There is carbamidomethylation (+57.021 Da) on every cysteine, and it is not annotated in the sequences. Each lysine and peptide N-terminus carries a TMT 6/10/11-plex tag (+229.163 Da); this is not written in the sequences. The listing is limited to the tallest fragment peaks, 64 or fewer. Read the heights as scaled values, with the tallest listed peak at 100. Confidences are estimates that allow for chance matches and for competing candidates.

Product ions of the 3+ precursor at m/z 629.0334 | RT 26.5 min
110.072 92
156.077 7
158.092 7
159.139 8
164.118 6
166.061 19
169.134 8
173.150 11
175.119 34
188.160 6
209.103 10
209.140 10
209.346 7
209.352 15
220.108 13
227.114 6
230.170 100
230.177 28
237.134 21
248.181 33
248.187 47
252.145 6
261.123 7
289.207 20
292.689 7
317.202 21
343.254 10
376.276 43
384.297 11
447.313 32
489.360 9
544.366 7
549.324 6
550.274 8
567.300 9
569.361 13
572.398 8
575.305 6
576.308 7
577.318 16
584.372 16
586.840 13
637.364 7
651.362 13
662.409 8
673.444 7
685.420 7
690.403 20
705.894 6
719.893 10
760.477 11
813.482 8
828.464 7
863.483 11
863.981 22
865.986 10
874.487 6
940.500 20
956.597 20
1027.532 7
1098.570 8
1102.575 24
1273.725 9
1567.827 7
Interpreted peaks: 376.28 y1; 447.31 y2; 584.37 y3; 292.69 y3^2; 685.42 y4; 813.48 y5; 343.25 b1; 651.36 b9^2; 719.89 b10^2; 569.36 b3-NH3; 110.07 imm. H; 230.17 tag ion
Candidates:
1. LSRPFQNQTHAK - 0.99
Modifications: only the fixed ones | Calculated monoisotopic mass: 1884.0736 Da | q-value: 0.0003 | Measured neutral mass: 1884.078 Da | Order not shown by the fragments: S2-N7

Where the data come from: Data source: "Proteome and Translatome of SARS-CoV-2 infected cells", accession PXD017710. The specimen is from Homo sapiens. The sample: run type: fraction series; material: cells; fraction: 8. Digest: trypsin. Mass spectrometer: Q Exactive HF. Fragmentation method: HCD.